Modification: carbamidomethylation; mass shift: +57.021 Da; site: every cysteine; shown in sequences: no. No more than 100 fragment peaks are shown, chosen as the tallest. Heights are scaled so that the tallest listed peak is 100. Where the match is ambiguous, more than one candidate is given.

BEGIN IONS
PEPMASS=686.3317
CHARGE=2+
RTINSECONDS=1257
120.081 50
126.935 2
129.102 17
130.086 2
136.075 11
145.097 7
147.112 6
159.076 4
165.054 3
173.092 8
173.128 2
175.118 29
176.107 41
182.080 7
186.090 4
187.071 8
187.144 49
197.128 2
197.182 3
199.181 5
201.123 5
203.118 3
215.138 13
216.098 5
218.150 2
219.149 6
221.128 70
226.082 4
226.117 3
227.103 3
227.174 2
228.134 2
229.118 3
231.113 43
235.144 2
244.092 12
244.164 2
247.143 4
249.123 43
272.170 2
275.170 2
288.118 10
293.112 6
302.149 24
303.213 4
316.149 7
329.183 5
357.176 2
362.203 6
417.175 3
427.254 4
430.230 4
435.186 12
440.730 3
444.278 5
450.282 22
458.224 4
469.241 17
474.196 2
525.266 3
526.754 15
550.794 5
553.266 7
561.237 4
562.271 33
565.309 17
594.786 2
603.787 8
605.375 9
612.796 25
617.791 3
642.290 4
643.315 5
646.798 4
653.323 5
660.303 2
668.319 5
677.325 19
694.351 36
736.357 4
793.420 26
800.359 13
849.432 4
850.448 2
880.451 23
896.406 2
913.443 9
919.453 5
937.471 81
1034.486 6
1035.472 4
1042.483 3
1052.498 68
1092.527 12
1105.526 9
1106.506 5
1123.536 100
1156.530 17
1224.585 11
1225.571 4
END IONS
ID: FTADGSVEDFKR (99%)
Formula: C60H90N16O21 | Mass error: +1.6 ppm | Cleavages seen: 11 of 11 | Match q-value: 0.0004 | Precursor neutral mass: 1370.649 Da | Peptide ends: one end was not made by the enzyme | Order not shown by the fragments: none
Labelled peaks: 175.12 (y1), 303.21 (y2), 450.28 (y3), 565.31 (y4), 694.35 (y5), 793.42 (y6), 880.45 (y7), 440.73 (y7^2), 937.47 (y8), 469.24 (y8^2), 1052.50 (y9), 526.75 (y9^2), 1123.54 (y10), 562.27 (y10^2), 1224.59 (y11), 612.80 (y11^2), 249.12 (b2), 435.19 (b4), 919.45 (y8-18), 1034.49 (y9-18), 1035.47 (y9-17), 1105.53 (y10-18), 1106.51 (y10-17), 553.27 (y10-18^2), 603.79 (y11-18^2), 231.11 (b2-18), 302.15 (b3-18), 417.18 (b4-18), 474.20 (b5-18), 660.30 (b7-18), 221.13 (a2), 677.33 (prec-18^2), 145.10 (internal TA-28), 159.08 (internal AD-28), 173.09 (internal TA), 187.07 (internal AD), 201.12 (internal VE-28), 229.12 (internal VE), 244.09 (internal ADG), 288.12 (internal TAD), 316.15 (internal SVE), 120.08 (imm. F)

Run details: Proteins were proteolysed with trypsin. Note that fragmentation was by HCD.